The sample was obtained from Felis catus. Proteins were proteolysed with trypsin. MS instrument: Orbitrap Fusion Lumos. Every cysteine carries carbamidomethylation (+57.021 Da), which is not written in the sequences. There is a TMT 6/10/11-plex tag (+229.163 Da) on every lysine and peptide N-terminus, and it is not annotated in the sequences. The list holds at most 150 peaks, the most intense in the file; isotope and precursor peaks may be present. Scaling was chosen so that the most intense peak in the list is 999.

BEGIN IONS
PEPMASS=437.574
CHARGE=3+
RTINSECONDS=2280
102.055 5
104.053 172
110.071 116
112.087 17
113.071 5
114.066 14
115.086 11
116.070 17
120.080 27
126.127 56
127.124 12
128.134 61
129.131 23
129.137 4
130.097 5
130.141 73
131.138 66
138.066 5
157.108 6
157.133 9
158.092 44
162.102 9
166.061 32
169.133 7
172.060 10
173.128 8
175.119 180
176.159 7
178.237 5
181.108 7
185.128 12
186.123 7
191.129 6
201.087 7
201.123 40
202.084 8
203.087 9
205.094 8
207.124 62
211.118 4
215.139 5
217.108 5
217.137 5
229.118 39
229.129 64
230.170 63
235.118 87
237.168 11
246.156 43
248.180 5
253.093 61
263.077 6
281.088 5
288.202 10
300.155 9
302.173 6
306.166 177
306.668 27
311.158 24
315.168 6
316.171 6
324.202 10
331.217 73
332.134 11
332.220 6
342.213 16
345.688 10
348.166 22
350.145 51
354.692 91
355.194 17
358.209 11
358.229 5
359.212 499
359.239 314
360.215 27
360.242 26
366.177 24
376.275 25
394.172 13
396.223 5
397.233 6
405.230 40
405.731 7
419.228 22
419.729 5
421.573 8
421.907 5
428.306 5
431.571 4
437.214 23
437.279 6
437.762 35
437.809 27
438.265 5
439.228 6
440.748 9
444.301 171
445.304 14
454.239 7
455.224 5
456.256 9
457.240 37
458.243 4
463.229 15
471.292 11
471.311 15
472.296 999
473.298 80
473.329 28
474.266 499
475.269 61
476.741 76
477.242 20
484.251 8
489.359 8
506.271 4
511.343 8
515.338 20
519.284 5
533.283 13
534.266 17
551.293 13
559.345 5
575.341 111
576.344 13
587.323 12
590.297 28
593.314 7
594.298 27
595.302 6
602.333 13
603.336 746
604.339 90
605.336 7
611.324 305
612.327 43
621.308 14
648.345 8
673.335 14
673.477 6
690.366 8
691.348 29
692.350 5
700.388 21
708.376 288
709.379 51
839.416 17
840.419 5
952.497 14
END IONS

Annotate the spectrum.
102.055 immonium E | 104.053 immonium M | 110.071 immonium H | 112.087 immonium R-NH3 | 126.127 reporter | 127.124 reporter | 128.134 reporter | 129.131 reporter | 129.137 reporter | 130.141 reporter | 131.138 reporter | 157.108 y1-H2O | 157.133 internal LA-CO | 158.092 y1-NH3 | 175.119 y1 | 185.128 internal LA | 201.123 internal DL-CO | 207.124 internal PH-CO | 229.118 internal DL | 229.129 y2-NH3 | 230.170 cleaved tag | 235.118 internal PH | 246.156 y2 | 253.093 internal HD | 300.155 internal DLA | 306.166 y5²⁺ | 306.668 y5²⁺ 13C | 331.217 a1 | 332.220 a1 13C | 342.213 y3-NH3 | 345.688 y6-H2O²⁺ | 350.145 internal PHD | 354.692 y6²⁺ | 355.194 y6²⁺ 13C | 359.212 b1 | 359.239 y3 | 360.215 b1 13C | 360.242 y3 13C | 366.177 internal HDL | 419.228 b5²⁺ | 419.729 b5²⁺ 13C | 431.571 precursor-H2O³⁺ | 437.214 internal HDLA | 444.301 a2 | 445.304 a2 13C | 456.256 y4-H2O | 457.240 y4-NH3 | 458.243 y4-NH3 13C | 463.229 internal PHDL | 472.296 b2 | 473.298 b2 13C | 474.266 y4 | 475.269 y4 13C | 476.741 b6²⁺ | 477.242 b6²⁺ 13C | 533.283 b7²⁺ | 534.266 internal PHDLA | 575.341 a3 | 576.344 a3 13C | 593.314 y5-H2O | 594.298 y5-NH3 | 595.302 y5-NH3 13C | 603.336 b3 | 604.339 b3 13C | 611.324 y5 | 612.327 y5 13C | 690.366 y6-H2O | 691.348 y6-NH3 | 692.350 y6-NH3 13C | 700.388 b4 | 708.376 y6 | 709.379 y6 13C | 839.416 y7 | 840.419 y7 13C | 952.497 y8

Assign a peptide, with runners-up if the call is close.
1. ELMPHDLAR 99%

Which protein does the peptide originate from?
Trifunctional enzyme subunit beta, mitochondrial (HADHB, A0ABI7XL76), residues 108 to 116.

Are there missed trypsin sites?
Missed sites: 0.

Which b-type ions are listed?
b1, b2, b3, b4, b5, b6 and b7.

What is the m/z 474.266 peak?
Peak at m/z 474.266, assigned y4: the last 4 residues (DLAR), charge 1+.